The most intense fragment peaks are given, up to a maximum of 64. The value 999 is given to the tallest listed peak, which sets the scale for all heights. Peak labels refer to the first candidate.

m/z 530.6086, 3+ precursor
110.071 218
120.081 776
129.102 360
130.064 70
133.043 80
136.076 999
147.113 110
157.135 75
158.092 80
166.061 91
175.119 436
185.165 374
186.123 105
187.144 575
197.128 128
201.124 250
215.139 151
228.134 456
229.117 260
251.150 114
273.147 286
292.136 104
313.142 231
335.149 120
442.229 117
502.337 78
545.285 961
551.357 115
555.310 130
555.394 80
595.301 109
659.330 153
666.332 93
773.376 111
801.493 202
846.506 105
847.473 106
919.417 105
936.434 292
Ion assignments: y1 at 175.119; y2 at 335.149; y4 at 545.285; y4^2+ at 273.147; y5 at 659.330; y6 at 773.376; y7 at 936.434; b2 at 229.117; b5 at 555.310; y1-17 at 158.092; y7-17 at 919.417; a2 at 201.124; internal LN at 228.134; internal DLNV at 442.229; imm(C(cam)) at 133.043; imm(Y) at 136.076
Candidates, best first:
  IDLNVVYNNPIC[Carbamidomethyl]R, confident, 99%
Molecular formula: C69H112N20O21S
Error: +0.5 ppm
Matched intensity: 53%
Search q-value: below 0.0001
Source protein: phenylalanine--tRNA ligase (fars-1, Q9GYS8)
Position in protein: 537-549
Observed mass: 1588.804 Da

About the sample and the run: The sample derives from Caenorhabditis elegans. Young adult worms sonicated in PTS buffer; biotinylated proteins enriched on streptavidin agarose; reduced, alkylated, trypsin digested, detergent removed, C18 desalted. The sample: material: whole animals, neuronal proteins labelled by TurboID; genotype: pan-neuronal pkc-1(A160E) gain of function; pan-neuronal TurboID; time: young adult; extract: streptavidin-enriched proteins, total peptides. The protease here was trypsin. Fragmentation was carried out by HCD, with Q Exactive HF as the instrument.